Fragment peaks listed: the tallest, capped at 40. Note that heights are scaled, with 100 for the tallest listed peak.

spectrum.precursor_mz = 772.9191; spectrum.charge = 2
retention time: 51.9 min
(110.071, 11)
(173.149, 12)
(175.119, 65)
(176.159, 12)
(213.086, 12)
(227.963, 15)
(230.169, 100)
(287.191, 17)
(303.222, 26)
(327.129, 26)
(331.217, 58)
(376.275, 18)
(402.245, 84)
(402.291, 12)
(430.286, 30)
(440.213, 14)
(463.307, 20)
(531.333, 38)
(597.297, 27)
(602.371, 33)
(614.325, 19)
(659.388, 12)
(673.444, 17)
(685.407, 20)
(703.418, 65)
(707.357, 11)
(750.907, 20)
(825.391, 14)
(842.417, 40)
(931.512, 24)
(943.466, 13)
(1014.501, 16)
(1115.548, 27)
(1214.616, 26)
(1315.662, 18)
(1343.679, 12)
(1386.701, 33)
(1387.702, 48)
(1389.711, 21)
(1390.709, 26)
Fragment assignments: 175.12 (y1), 402.25 (y3), 614.33 (y5), 842.42 (y7), 943.47 (y8), 1014.50 (y9), 1115.55 (y10), 1214.62 (y11), 331.22 (b1), 430.29 (b2), 531.33 (b3), 602.37 (b4), 703.42 (b5), 931.51 (b7), 597.30 (y5-NH3), 825.39 (y7-NH3), 685.41 (b5-H2O), 303.22 (a1), 402.29 (a2), 213.09 (PD internal), 327.13 (PDN internal), 440.21 (PDNL internal), 230.17 (cleaved tag)
Interpretation: (+229.16)-TVTATPMPDNLR (0.99)
Mods: a TMT 6/10/11-plex tag on the N-terminus; Precursor error: +0.3 ppm; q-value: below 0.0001; Measured neutral mass: 1543.824 Da; Order not shown by the fragments: P6-M7, P8-D9, N10-L11

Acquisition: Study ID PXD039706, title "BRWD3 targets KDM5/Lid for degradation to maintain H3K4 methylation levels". The sample was taken from Drosophila melanogaster. Conditions of this sample: material: embryos; time: 18-24 h after egg laying; extract: anti-HA immunoprecipitation; mixed conditions: BRWD3-HA IP and Oregon-R control IP, 3 replicates each. Digestion of the proteins employed trypsin. The measurements used Orbitrap Fusion as the mass spectrometer and HCD for fragmentation.